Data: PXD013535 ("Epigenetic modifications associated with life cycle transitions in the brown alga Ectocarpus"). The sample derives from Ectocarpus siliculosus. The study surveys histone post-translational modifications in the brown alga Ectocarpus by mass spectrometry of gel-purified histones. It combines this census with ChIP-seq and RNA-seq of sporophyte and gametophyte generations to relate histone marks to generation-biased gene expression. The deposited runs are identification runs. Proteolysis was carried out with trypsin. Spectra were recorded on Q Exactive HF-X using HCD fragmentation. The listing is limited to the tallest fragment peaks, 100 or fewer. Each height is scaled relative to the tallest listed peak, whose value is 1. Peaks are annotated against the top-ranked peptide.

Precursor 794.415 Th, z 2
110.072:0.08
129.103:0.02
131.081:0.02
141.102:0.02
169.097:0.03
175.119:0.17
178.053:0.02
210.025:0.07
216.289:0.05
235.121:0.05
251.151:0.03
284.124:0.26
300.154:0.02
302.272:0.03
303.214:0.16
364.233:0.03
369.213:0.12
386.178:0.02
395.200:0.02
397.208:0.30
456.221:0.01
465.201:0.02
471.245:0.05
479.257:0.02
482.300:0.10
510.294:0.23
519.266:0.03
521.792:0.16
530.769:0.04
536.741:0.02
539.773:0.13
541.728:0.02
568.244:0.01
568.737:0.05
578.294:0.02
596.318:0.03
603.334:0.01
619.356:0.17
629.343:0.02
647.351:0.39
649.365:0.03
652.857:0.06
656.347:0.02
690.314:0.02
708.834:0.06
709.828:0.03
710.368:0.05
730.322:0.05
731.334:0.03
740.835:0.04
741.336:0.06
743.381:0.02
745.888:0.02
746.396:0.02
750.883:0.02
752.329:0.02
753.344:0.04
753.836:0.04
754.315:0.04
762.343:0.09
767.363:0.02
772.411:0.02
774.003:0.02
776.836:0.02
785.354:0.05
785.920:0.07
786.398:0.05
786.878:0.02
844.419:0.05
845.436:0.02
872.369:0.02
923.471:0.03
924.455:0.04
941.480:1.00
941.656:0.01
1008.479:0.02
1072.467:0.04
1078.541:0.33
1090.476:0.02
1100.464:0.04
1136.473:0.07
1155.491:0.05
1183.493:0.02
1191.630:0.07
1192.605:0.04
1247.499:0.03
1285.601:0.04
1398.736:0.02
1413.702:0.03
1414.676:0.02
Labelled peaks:
175.119 y1
303.214 y2
656.347 y5
743.381 y6
844.419 y7
941.480 y8
471.245 y8²⁺
1078.541 y9
539.773 y9²⁺
1191.630 y10
596.318 y10²⁺
652.857 y11²⁺
710.368 y12²⁺
745.888 y13²⁺
169.097 b2
284.124 b3
397.208 b4
510.294 b5
647.351 b6
1285.601 b12
1413.702 b13
923.471 y8-H2O
924.455 y8-NH3
530.769 y9-H2O²⁺
629.343 b6-H2O
141.102 a2
369.213 a4
482.300 a5
619.356 a6
235.121 internal HP
251.151 internal LH
300.154 internal ADL
364.233 internal LLH
395.200 internal HEK
479.257 internal DLLH
110.072 immonium H
746.396 y13²⁺ isotope
Proposed peptide: PADLLHPTSSHEKR, high
Mods: none
Elemental formula: C68H110N22O22
Theoretical neutral mass: 1586.8165 Da
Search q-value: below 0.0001
Order not shown by the fragments: S10-E12